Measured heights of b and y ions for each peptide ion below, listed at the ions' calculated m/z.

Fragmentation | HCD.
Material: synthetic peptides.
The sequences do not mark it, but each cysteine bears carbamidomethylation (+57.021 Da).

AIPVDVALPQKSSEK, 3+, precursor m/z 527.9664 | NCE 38
147.113,1000 = y1
185.128,1700 = b2
276.155,300 = y2
363.187,500 = y3
402.217,4099 = y7++
450.219,2200 = y4
458.759,400 = y8++
494.277,400 = y9++
496.277,200 = b5
543.811,500 = y10++
578.314,2300 = y5
595.345,800 = b6
601.325,1000 = y11++
650.859,500 = y12++
699.385,300 = y13++
706.373,800 = y6
803.426,10000 = y7
916.510,1400 = y8
987.547,1600 = y9
1086.615,400 = y10
1201.642,800 = y11
1300.711,100 = y12

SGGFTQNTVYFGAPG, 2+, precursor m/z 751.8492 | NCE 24
173.092,10000 = y2
244.129,200 = y3
301.151,200 = y4
448.219,200 = y5
611.282,200 = y6
793.348,200 = b8
892.416,500 = b9
1055.479,400 = b10
1202.548,300 = b11
1259.569,300 = b12
1330.606,1400 = b13

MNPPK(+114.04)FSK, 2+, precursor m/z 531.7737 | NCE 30
147.113,300 = y1
246.091,3201 = b2
360.706,500 = y5++
381.213,300 = y3
409.232,10000 = y6++
466.253,300 = y7++
623.351,400 = y4
720.404,2400 = y5
817.457,9399 = y6
931.500,500 = y7

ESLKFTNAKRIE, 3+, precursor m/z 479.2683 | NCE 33
148.060,2700 = y1
273.174,700 = y4++
308.692,1200 = y5++
330.166,700 = b3
365.714,1200 = y6++
416.238,2100 = y7++
417.246,3401 = y3
489.772,6001 = y8++
545.341,4399 = y4
553.819,10000 = y9++
588.330,600 = b10++
605.329,1300 = b5
610.362,2400 = y10++
616.378,3999 = y5
653.878,2400 = y11++
730.421,2600 = y6
831.468,4500 = y7
978.537,4299 = y8

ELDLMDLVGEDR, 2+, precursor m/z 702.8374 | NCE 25
175.119,500 = y1
243.134,1400 = b2
290.146,1200 = y2
358.161,3401 = b3
419.188,700 = y3
467.719,200 = y8++
471.245,1600 = b4
476.210,8901 = y4
575.278,4600 = y5
602.285,800 = b5
688.362,2900 = y6
717.312,800 = b6
803.389,10000 = y7
830.396,800 = b7
929.465,700 = b8
934.430,8901 = y8
1047.514,2400 = y9
1162.541,5601 = y10

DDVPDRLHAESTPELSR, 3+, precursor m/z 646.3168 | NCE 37
175.119,1400 = y1
231.061,3501 = b2
262.151,300 = y2
301.169,1200 = y5++
330.130,300 = b3
375.235,1600 = y3
474.730,800 = b8++
495.249,200 = y9++
504.278,700 = y4
510.249,400 = b9++
563.778,300 = y10++
574.770,400 = b10++
601.330,4800 = y5
618.286,200 = b11++
620.320,300 = y11++
698.371,1600 = y12++
702.378,700 = y6
755.884,700 = y13++
789.410,2600 = y7
804.410,10000 = y14++
811.394,1000 = b7
853.945,700 = y15++
918.453,1700 = y8
948.453,400 = b8
989.490,2000 = y9
1126.549,500 = y10
1239.633,300 = y11

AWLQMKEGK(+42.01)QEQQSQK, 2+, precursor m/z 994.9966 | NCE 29
147.113,400 = y1
258.124,10000 = b2
275.171,600 = y2
362.203,3000 = y3
371.208,4199 = b3
490.262,1700 = y4
499.266,2000 = b4
618.321,700 = y5
630.307,2100 = b5
680.347,500 = y11++
745.867,1600 = y12++
747.363,1600 = y6
809.896,1899 = y13++
857.914,600 = b14++
866.438,4900 = y14++
875.422,2000 = y7
887.444,2500 = b7
944.466,400 = b8
959.478,500 = y15++
1045.527,500 = y8
1102.549,5400 = y9
1114.571,1400 = b9
1231.591,4500 = y10
1242.630,700 = b10
1359.686,3501 = y11
1490.727,2200 = y12
1618.785,700 = y13
1627.790,500 = b13

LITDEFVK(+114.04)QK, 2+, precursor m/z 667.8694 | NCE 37
147.113,900 = y1
227.175,4399 = b2
275.171,1500 = y2
328.223,600 = b3
443.250,300 = b4
517.309,10000 = y3
616.378,4299 = y4
763.446,3799 = y5
892.489,3101 = y6
1007.516,2800 = y7
1108.563,7500 = y8
1221.647,400 = y9

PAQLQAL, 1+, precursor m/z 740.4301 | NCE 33
132.102,200 = y1
169.097,500 = b2
297.156,10000 = b3
331.198,300 = y3
410.240,4800 = b4
444.282,400 = y4
538.298,4099 = b5
572.340,400 = y5
609.336,3601 = b6

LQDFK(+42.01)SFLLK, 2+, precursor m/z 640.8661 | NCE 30
147.113,1100 = y1
242.150,3799 = b2
260.197,800 = y2
357.177,1200 = b3
373.281,500 = y3
462.781,200 = y7++
520.349,500 = y4
584.324,1000 = y9++
607.381,2000 = y5
777.487,1600 = y6
924.555,2200 = y7
1021.535,200 = b8
1039.582,10000 = y8
1167.641,600 = y9

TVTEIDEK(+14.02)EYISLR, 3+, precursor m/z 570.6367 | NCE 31
175.119,300 = y1
201.123,1500 = b2
302.171,100 = b3
375.235,300 = y3
461.771,400 = y7++
488.319,200 = y4
526.293,2300 = y8++
583.806,700 = y9++
640.348,1600 = y10++
651.382,300 = y5
704.870,1000 = y11++
755.393,10000 = y12++
780.425,500 = y6
804.928,300 = y13++
922.536,200 = y7
1051.578,200 = y8
1166.605,300 = y9

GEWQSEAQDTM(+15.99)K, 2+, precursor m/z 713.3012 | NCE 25
147.113,300 = y1
187.071,900 = b2
294.148,400 = y2
373.151,1700 = b3
395.196,900 = y3
501.209,800 = b4
510.223,1700 = y4
527.229,600 = y9++
588.241,800 = b5
620.269,5601 = y10++
638.281,1200 = y5
709.319,3401 = y6
717.284,400 = b6
788.321,200 = b7
838.361,1899 = y7
916.380,300 = b8
925.393,10000 = y8
1053.452,2600 = y9
1239.531,700 = y10

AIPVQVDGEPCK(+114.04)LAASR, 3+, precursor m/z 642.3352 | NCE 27
175.119,600 = y1
185.128,1600 = b2
262.151,800 = y2
282.181,400 = b3
333.188,1801 = y3
380.227,400 = y6++
404.225,2600 = y4
460.243,200 = y7++
508.769,10000 = y8++
517.309,3000 = y5
573.290,200 = y9++
601.801,1000 = y10++
659.314,1801 = y11++
708.849,2000 = y12++
759.447,800 = y6
772.878,4399 = y13++
822.412,1600 = y14++
832.427,600 = b15++
870.939,8999 = y15++
919.478,800 = y7
1016.531,3799 = y8
1145.573,600 = y9
1202.595,800 = y10
1317.622,1200 = y11
1416.690,600 = y12